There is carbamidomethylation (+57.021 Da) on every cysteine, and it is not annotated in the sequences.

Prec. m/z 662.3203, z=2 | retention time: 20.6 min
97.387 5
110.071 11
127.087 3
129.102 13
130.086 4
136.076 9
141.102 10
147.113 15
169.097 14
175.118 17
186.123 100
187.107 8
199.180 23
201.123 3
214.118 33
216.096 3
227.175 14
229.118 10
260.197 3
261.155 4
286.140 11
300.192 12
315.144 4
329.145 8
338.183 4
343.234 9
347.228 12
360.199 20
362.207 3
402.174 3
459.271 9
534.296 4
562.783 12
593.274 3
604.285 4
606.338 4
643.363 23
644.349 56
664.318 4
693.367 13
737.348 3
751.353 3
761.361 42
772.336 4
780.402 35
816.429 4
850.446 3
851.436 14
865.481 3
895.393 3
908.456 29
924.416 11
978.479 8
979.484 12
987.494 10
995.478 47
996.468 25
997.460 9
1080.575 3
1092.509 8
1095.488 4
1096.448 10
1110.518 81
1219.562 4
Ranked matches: {"NVDSGASSFVGQR": "very high"}
Theoretical neutral mass: 1322.6215 Da | Error: +3.4 ppm | Bonds covered: 10 of 12 | Source protein: Adenosylhomocysteinase (NEZAVI_LOCUS4489, A0A9P0ECA4) | Position in protein: 31-43 | Protein's organism: Nezara viridula | Order taken from the database: N1-V2, G11-Q12
Explained peaks:
97.387 5 unassigned
110.071 11 unassigned
127.087 3 unassigned
129.102 13 unassigned
130.086 4 unassigned
136.076 9 unassigned
141.102 10 unassigned
147.113 15 unassigned
169.097 14 unassigned
175.118 17 y1
186.123 100 a2
187.107 8 unassigned
199.180 23 unassigned
201.123 3 unassigned
214.118 33 b2
216.096 3 internal SGA
227.175 14 unassigned
229.118 10 unassigned
260.197 3 unassigned
261.155 4 unassigned
286.140 11 unassigned
300.192 12 unassigned
315.144 4 unassigned
329.145 8 b3
338.183 4 y6-H2O²⁺
343.234 9 unassigned
347.228 12 unassigned
360.199 20 y3
362.207 3 unassigned
402.174 3 unassigned
459.271 9 y4
534.296 4 unassigned
562.783 12 unassigned
593.274 3 unassigned
604.285 4 unassigned
606.338 4 y5
643.363 23 unassigned
644.349 56 unassigned
664.318 4 unassigned
693.367 13 y6
737.348 3 unassigned
751.353 3 unassigned
761.361 42 unassigned
772.336 4 unassigned
780.402 35 y7
816.429 4 unassigned
850.446 3 unassigned
851.436 14 y8
865.481 3 unassigned
895.393 3 unassigned
908.456 29 y9
924.416 11 unassigned
978.479 8 unassigned
979.484 12 unassigned
987.494 10 unassigned
995.478 47 unassigned
996.468 25 unassigned
997.460 9 unassigned
1080.575 3 unassigned
1092.509 8 y11-H2O
1095.488 4 unassigned
1096.448 10 unassigned
1110.518 81 y11
1219.562 4 unassigned

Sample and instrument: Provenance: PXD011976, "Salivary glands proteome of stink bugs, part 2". The sample originates from Nezara viridula. The sample: material: salivary glands; sex and stage: mature female; extract: soluble protein extract, trypsin digest. Cleaved with trypsin. Tandem mass spectra were obtained on Q Exactive Plus.